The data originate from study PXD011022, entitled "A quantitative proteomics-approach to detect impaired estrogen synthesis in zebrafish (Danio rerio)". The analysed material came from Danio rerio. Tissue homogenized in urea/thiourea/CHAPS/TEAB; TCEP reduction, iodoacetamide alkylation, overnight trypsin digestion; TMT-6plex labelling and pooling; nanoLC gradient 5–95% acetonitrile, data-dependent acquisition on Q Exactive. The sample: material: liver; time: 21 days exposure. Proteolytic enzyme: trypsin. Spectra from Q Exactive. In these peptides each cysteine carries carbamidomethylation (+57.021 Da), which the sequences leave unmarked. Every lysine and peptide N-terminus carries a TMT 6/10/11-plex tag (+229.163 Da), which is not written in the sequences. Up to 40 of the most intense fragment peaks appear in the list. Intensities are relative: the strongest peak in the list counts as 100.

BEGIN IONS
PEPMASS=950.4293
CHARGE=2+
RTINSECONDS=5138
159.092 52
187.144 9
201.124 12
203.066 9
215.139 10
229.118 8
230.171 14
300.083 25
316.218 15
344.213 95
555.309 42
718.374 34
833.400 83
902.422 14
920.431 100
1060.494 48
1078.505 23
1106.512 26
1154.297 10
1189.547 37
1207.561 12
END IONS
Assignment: NPNYDSWTIDSDIM
Reliability: very strong
Chemical formula: C80[13C]4H123N18[15N]O29S
Theoretical neutral mass: 1898.8559 Da
Share of listed intensity explained: 84%
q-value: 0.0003
Protein's organism: Danio rerio
Peptide ends: one end was not made by the enzyme
Order taken from the database: P2-N3, I9-M14
Annotated peaks: 344.21 -> b1 +N | 555.31 -> b3 +PN | 718.37 -> b4 +Y | 833.40 -> b5 +D | 920.43 -> b6 +S | 1106.51 -> b7 +W | 1207.56 -> b8 +T | 902.42 -> b6-H2O | 1189.55 -> b8-H2O | 316.22 -> a1 | 187.14 -> int(TI-CO) | 201.12 -> int(ID-CO) | 203.07 -> int(DS) | 215.14 -> int(TI) | 229.12 -> int(ID) | 159.09 -> imm. W | 230.17 -> intact tag